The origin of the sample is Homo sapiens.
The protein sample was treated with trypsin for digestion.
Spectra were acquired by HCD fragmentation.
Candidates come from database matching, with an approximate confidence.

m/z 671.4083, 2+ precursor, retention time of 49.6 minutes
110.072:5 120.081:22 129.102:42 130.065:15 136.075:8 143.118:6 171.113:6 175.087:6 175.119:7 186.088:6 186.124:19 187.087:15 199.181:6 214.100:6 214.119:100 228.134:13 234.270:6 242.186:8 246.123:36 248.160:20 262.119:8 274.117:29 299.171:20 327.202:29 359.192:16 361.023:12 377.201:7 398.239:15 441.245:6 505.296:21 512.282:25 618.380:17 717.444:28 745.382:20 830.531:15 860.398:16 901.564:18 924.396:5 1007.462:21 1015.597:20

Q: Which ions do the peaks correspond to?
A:
b2 214.12
y1-H2O 129.10
b3 327.20
y6 717.44
b5 512.28
y4 505.30
int. LNA 299.17
y2 248.16
a2 186.12
y8 901.56
y5 618.38
y3-H2O 359.19
y7 830.53
int. NAIV 398.24
int. LN 228.13
int. IK 242.19
y3 377.20
b4 441.25
int. NA 186.09

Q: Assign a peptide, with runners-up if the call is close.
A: (+43.01)-GLLNAIVIKETK [very high]

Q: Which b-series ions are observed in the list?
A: b2, b3, b4 and b5.

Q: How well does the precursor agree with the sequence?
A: Calculation gives m/z 671.4087, hence an error of -0.5 ppm.

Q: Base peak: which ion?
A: It is b2 at m/z 214.119: the first 2 residues (GL), charge 1+.

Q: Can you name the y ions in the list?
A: y2, y3, y4, y5, y6, y7 and y8.